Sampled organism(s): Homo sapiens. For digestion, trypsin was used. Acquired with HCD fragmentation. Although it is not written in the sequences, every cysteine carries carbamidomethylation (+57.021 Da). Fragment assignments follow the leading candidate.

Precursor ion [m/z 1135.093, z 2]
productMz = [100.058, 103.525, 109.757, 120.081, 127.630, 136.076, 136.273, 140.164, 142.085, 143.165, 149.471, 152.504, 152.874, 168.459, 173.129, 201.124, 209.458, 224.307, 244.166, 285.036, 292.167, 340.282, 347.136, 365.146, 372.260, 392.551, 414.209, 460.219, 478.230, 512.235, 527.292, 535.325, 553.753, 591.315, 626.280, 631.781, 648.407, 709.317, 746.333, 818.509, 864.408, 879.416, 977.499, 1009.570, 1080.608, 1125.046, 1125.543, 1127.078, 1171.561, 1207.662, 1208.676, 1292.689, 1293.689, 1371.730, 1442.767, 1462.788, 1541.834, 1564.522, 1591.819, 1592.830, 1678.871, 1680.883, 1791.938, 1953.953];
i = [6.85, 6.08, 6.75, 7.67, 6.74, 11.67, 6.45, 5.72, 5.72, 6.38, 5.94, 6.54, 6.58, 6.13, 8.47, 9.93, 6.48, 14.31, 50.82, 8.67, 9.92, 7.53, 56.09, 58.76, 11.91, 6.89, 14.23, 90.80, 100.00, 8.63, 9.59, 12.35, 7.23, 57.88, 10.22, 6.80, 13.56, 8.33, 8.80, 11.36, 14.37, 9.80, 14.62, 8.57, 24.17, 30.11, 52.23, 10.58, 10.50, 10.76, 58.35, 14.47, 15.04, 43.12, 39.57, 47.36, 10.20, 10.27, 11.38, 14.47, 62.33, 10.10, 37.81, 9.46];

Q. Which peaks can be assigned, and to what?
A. 136.08 = Y immonium, 173.13 = internal-LS-CO, 201.12 = internal-LS, 244.17 = y2+, 292.17 = internal-YK, 347.14 = b3-H2O+, 365.15 = b3+, 372.26 = y3+, 460.22 = b4-H2O+, 478.23 = b4+, 535.33 = y4+, 591.32 = b5+, 648.41 = y5+, 818.51 = y7+, 864.41 = b8+, 977.50 = b9+, 1292.69 = y11+, 1293.69 = y11+ 13C, 1462.79 = y13+, 1591.82 = y14+, 1592.83 = y14+ 13C, 1678.87 = y15+, 1791.94 = y16+

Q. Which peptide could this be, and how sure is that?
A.
1) (carb)-GYTLLSEGIDEMVGIIYKPK [99%]